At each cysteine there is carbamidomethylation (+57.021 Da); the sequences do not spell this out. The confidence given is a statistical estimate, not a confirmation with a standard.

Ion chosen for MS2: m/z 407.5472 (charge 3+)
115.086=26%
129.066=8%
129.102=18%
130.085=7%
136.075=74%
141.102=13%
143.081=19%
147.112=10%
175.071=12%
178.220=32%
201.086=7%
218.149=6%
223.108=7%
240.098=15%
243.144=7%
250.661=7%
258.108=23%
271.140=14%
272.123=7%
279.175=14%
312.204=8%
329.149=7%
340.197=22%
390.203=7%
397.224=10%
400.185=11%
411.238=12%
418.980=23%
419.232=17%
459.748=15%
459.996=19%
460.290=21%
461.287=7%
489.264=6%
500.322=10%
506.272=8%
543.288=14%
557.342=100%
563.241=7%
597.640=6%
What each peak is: [(115.086, "a2"), (129.102, "y1-18"), (130.085, "y1-17"), (136.075, "immonium Y"), (143.081, "b2"), (147.112, "y1"), (201.086, "internal AE"), (218.149, "y2"), (240.098, "internal EQ-18"), (258.108, "internal EQ"), (272.123, "b3"), (279.175, "y4^2+"), (312.204, "internal PK[+114.0429]-28"), (340.197, "internal PK[+114.0429]"), (400.185, "b4"), (411.238, "y6^2+"), (460.290, "y3"), (557.342, "y4"), (563.241, "b5")]
ID: AAEQYTPK[+114.0429]AK
Confidence in the match: firm, 99%
Mods: a diglycine remnant of ubiquitin on K8
Formula: C53H85N15O18
Calculated mass: 1219.6197 Da
Intensity explained: 62%
Backbone bonds with an ion: 8 of 9
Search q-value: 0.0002
Organism: Homo sapiens
Precursor neutral mass: 1219.620 Da

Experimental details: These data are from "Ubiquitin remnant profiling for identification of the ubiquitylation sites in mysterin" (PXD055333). Taxonomy: Homo sapiens. Sample details: strain: HEK293T; material: cells; genotype: mysterin RING finger and RZ finger mutant (H4014N/H4509A) overexpression; extract: K-ε-GG ubiquitin remnant peptide enrichment. Digest: trypsin. The mass spectrometer used was Orbitrap Fusion Lumos, with HCD as the fragmentation method.